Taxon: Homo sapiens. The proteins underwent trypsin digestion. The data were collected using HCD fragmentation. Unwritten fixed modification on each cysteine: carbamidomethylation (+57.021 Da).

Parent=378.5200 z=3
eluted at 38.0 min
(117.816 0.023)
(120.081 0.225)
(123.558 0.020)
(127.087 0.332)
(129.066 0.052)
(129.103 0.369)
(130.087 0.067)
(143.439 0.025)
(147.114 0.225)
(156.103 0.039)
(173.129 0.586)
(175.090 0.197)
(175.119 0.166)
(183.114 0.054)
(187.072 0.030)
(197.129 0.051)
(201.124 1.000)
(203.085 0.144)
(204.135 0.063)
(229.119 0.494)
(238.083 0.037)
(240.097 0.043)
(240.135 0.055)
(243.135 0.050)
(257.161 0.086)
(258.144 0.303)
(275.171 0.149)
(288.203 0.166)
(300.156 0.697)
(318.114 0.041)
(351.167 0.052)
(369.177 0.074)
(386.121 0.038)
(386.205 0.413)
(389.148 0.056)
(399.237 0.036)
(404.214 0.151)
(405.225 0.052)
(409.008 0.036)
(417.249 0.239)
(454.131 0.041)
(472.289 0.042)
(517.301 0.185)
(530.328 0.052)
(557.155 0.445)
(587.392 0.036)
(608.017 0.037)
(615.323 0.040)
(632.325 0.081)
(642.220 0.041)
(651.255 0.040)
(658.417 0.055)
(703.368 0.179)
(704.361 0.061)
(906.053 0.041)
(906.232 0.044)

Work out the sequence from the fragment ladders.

The neutral mass calculated from the precursor m/z 378.5200 and charge 3+ is 1132.538 Da.

y series, C-terminal end first, starting from the mass of water plus a proton (19.018):
y1 147.114: +128.096 = K
y2 275.171: +128.057 = Q
y3 404.214: +129.043 = E
y4 517.301: +113.087 = L/I
y5 632.325: +115.024 = D
y6 703.368: +71.043 = A
What remains between the final y ion and the whole peptide (MH+)? 430.18 = an unassigned stretch

b ions: N-terminus first, starting mass one proton (1.007):
b2 229.119: +228.112 = a gap (could be D + L/I, or E + V, or M + P, in either order)
b3 300.156: +71.037 = A

Joining the ladders at b 300.156 and y 703.368: 131.03 = M

The steps fix {228.112}AMADLEQK, where a mass stands for residues that they leave open. L is written for L/I.

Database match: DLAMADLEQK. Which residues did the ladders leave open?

- DL: calculated 228.111, observed 228.112
Whole peptide: calculated 1132.543 Da, measured 1132.538.

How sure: 0.90
Marked peaks:
  129.103 y1-H2O
  130.087 y1-NH3
  147.114 y1
  175.090 internal-AM-CO
  187.072 internal-AD
  201.124 a2
  203.085 internal-AM
  229.119 b2
  243.135 internal-LE
  257.161 y2-H2O
  258.144 y2-NH3
  275.171 y2
  300.156 b3
  318.114 internal-MAD
  386.205 y3-H2O
  389.148 internal-AMAD
  404.214 y3
  517.301 y4
  632.325 y5
  703.368 y6